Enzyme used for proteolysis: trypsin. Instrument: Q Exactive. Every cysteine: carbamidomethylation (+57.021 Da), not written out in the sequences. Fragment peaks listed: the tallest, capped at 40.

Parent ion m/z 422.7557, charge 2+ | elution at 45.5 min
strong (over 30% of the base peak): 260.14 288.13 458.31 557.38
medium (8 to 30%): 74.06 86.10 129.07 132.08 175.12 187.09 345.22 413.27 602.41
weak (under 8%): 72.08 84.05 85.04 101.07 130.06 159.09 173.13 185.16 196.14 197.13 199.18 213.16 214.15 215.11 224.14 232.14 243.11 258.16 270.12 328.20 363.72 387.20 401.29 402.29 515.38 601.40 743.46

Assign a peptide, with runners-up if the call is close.
TWVILGR, 0.99

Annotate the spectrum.
- 72.08: imm V
- 74.06: a1+
- 86.10: imm L/I
- 159.09: imm W
- 175.12: y1+
- 185.16: internal-VI-CO
- 213.16: internal-VI
- 215.11: y2-NH3+
- 232.14: y2+
- 260.14: a2+
- 270.12: b2-H2O+
- 288.13: b2+
- 328.20: y3-NH3+
- 345.22: y3+
- 363.72: y6-NH3++
- 387.20: b3+
- 458.31: y4+
- 557.38: y5+
- 743.46: y6+

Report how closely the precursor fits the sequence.
The error is +0.2 ppm, given a calculated m/z of 422.7556.

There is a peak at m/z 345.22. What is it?
Identity of m/z 345.22: y3+ - the last 3 residues (LGR), charge 1+.